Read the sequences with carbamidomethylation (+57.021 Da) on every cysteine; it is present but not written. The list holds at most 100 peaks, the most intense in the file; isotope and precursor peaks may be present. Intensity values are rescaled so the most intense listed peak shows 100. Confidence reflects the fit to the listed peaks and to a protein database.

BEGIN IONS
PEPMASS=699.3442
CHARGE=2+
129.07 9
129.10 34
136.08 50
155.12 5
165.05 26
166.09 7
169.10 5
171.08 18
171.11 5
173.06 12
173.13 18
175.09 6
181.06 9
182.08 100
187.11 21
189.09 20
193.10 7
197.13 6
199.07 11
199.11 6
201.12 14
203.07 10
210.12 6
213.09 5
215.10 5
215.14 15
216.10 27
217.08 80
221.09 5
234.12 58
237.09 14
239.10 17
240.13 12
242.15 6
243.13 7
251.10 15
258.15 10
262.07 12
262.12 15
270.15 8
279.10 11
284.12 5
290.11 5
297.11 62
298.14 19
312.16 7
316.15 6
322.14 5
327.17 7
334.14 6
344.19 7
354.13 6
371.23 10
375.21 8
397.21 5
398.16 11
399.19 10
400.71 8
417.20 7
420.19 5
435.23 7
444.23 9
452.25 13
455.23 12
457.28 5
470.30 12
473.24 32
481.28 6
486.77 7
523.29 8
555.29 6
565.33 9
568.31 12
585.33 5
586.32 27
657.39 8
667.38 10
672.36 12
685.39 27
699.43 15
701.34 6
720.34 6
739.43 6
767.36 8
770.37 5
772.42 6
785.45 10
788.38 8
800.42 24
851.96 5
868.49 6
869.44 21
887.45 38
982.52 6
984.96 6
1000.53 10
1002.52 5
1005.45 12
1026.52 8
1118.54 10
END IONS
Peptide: SQKELVDSITDY
Confidence: high
Modified residues: none | Formula: C60H96N14O24 | Calculated monoisotopic mass: 1396.6722 Da | Precursor mass error: +1.2 ppm | Bonds covered: 10 of 11 | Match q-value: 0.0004 | Protein: MIF4G domain-containing protein (ifg-1, A0A486WX07) | Stretches of unproven order: S1-Q2
Fragment ions: imm(Y) at 136.08, y1 at 182.08, b2-NH3 at 199.07, b2 at 216.10, y2-H2O at 279.10, y2 at 297.11, internal DSI-H2O at 298.14, internal DSI at 316.15, b3-NH3 at 327.17, b3 at 344.19, internal KEL at 371.23, y3 at 398.16, b7^2 at 400.71, internal DSIT at 417.20, b8-H2O^2 at 435.23, b8^2 at 444.23, b4-H2O at 455.23, internal KELV at 470.30, b4 at 473.24, b5-H2O at 568.31, b5 at 586.32, a6 at 657.39, b6-H2O at 667.38, b6 at 685.39, a7 at 772.42, b7 at 800.42, b8-H2O at 869.44, b8 at 887.45, b9-H2O at 982.52, b9 at 1000.53

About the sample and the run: The origin of the sample is Caenorhabditis elegans. Experimental condition: strain: syp-4::ha(ie29); gfp::cosa-1(meIs8); genotype: HA-tagged SYP-4, GFP-tagged COSA-1; material: meiotic nuclei from germline; time: young adult (48 hours after L1); medium: peptone-enriched nematode growth medium with E. coli OP50; treatment: bait: anti-HA antibody (SYP-4::HA); extract: anti-HA immunoprecipitation, in-gel digestion. The digestion used chymotrypsin.